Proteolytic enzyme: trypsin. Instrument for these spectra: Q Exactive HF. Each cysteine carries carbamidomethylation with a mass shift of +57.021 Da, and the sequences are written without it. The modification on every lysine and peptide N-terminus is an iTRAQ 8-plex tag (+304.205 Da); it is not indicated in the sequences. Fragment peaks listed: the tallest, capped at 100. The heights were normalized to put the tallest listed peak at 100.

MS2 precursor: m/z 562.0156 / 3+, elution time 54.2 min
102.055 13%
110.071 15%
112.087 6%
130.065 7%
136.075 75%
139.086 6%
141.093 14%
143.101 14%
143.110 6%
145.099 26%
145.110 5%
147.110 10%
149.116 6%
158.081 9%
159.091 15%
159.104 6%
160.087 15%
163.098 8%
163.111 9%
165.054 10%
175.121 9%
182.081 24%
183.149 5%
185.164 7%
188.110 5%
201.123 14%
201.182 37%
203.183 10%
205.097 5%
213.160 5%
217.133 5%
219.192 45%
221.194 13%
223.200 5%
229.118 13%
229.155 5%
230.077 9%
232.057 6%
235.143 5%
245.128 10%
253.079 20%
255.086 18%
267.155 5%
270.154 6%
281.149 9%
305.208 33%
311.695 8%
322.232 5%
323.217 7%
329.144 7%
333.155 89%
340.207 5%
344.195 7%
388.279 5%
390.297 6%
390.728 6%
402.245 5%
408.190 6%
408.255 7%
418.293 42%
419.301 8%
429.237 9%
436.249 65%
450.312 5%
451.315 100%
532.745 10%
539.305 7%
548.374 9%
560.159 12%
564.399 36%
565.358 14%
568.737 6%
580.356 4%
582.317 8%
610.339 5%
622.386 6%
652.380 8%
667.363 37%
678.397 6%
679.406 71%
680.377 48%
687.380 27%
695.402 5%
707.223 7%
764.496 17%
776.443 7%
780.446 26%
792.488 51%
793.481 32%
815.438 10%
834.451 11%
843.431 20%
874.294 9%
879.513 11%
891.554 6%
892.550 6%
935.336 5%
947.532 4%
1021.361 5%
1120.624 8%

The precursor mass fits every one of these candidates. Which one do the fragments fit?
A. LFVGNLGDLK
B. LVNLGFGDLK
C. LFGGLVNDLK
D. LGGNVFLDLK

Final answer: C, LFGGLVNDLK.

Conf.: 99%
Labelled peaks:
329.144,internal-VND
390.297,a1
418.293,b1
451.315,y1
564.399,y2
565.358,b2
622.386,b3
679.406,b4
764.496,a5
776.443,y4-17
792.488,b5
793.481,y4
891.554,b6
892.550,y5
1120.624,b8